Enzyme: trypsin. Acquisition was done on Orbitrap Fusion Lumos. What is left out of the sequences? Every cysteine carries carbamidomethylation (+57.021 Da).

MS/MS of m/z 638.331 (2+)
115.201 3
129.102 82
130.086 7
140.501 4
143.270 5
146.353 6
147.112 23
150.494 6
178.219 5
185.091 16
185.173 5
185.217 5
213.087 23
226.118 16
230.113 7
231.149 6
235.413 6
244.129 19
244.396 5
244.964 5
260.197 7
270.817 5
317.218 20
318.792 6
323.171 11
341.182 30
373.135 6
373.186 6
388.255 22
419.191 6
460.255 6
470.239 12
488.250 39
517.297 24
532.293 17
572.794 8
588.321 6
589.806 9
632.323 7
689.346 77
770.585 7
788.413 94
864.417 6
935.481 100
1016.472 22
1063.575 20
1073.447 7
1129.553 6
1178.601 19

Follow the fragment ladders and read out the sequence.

Precursor: m/z 638.331; charge: 2+; neutral mass: 1274.647 Da.

The y ions, taken from the C-terminus, build up from water plus a proton (19.018):
y1 147.112: +128.094 = K
y2 260.197: +113.085 = L/I
y3 317.218: +57.021 = G
y4 388.255: +71.037 = A
y5 517.297: +129.042 = E
y6 632.323: +115.026 = D
y7 689.346: +57.023 = G
y8 788.413: +99.067 = V
y9 935.481: +147.068 = F
y10 1063.575: +128.094 = K
y11 1178.601: +115.026 = D
The last y ion falls 97.05 short of MH+, which corresponds to P

The b-ion series, read from the N-terminus, with a start of 1.007 (one proton):
b2 213.087: +212.080 = a gap that may be D + P (this step gives no order)
b3 341.182: +128.095 = K
b4 488.250: +147.068 = F
b? 1016.472: +528.222 = a stretch that the mass alone does not identify
b? 1129.553: +113.081 = L/I
Gap from the last b ion to MH+ - H2O: 128.09 = K

Sequence matched: PDKFVGDEAGLK (theoretical mass 1274.651 Da). The steps do not tell L from I, so the letters chosen there are not shown by the ladders.

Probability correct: 99%
Peak identities:
935.481 → y9
788.413 → y8
129.102 → y1-H2O
689.346 → y7
488.250 → b4
341.182 → b3
517.297 → y5
147.112 → y1
213.087 → b2
388.255 → y4
1016.472 → b10
1063.575 → y10
317.218 → y3
244.129 → internal DK
1178.601 → y11
532.293 → y10^2+
185.091 → a2
470.239 → b4-H2O
323.171 → b3-H2O
589.806 → y11^2+
260.197 → y2
130.086 → y1-NH3
632.323 → y6
1129.553 → b11
460.255 → a4
373.135 → internal GDEA
419.191 → internal FVGD